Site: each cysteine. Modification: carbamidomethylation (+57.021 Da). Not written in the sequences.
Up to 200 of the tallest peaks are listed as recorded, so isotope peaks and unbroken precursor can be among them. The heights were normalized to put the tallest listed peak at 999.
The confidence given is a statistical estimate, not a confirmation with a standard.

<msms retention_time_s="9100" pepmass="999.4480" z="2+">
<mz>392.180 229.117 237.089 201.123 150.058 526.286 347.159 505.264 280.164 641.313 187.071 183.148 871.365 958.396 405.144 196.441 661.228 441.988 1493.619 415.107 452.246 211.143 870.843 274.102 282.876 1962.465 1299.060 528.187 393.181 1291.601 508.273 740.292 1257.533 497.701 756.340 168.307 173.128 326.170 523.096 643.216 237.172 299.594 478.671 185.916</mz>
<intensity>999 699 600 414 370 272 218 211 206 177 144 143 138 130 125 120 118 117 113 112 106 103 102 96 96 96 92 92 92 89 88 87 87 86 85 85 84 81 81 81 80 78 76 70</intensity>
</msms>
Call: DLYLPLSLDDDDSLGESM
Confidence: 90%
Modifications: none
Formula: C85H132N18O35S
Calculated monoisotopic mass: 1996.8823 Da
Mass error: -0.4 ppm
Matched intensity: 60%
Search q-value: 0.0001
Protein match: Doublecortin domain-containing protein (dcx, A0A671YP67)
Taxon: Sparus aurata
Stretches of unproven order: D1-L2, P5-E16
Fragment ions:
mz,ion
150.058,y1
237.089,y2
1493.619,y14
229.117,b2
392.180,b3
505.264,b4
405.144,y4-H2O
201.123,a2
183.148,internal LP-CO
187.071,internal GE
211.143,internal LP
274.102,internal GES
526.286,internal PLSLD
641.313,internal PLSLDD
393.181,b3 isotope

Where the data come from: Biological source: Sparus aurata. Experimental condition: material: skin mucus; treatment: hypoxia. Proteins were cut into peptides with trypsin. Which instrument? Q Exactive.